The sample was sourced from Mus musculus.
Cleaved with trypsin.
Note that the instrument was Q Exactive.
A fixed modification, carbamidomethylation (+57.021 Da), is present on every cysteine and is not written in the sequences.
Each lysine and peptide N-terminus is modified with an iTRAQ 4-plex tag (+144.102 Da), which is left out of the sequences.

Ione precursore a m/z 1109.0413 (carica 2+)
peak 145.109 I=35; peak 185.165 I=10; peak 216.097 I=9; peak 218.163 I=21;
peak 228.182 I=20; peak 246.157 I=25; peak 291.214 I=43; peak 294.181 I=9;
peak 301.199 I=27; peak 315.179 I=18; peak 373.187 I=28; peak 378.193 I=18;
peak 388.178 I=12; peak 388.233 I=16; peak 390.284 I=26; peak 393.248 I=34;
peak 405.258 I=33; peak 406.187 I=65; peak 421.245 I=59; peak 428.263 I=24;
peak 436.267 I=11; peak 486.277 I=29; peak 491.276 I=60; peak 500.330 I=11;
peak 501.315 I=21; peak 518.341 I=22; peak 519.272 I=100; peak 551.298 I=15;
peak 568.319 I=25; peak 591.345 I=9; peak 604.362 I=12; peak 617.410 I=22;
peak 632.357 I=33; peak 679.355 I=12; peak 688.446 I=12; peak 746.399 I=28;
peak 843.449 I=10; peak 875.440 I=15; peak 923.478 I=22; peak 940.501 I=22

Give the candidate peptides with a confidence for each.
TCLLNETGDEPFQYKN (99%)

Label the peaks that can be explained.
405.258 y2, 568.319 y3, 843.449 y5, 940.501 y6, 246.157 b1, 406.187 b2, 519.272 b3, 632.357 b4, 746.399 b5, 875.440 b6, 388.233 y2-NH3, 551.298 y3-NH3, 679.355 y4-NH3, 923.478 y6-NH3, 388.178 b2-H2O, 218.163 a1, 378.193 a2, 491.276 a3, 604.362 a4, 373.187 int(PFQ), 436.267 int(YK), 145.109 tag ion

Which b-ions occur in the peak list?
b1, b2, b3, b4, b5 and b6.

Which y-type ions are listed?
y2, y3, y5 and y6.

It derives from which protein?
Glutamine synthetase (Glul, P15105), residues 358 to 373; the same sequence is also encoded elsewhere (other genes: 1).

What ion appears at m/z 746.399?
m/z 746.399 is due to b5, that is, the first 5 residues (TCLLN), charge 1+.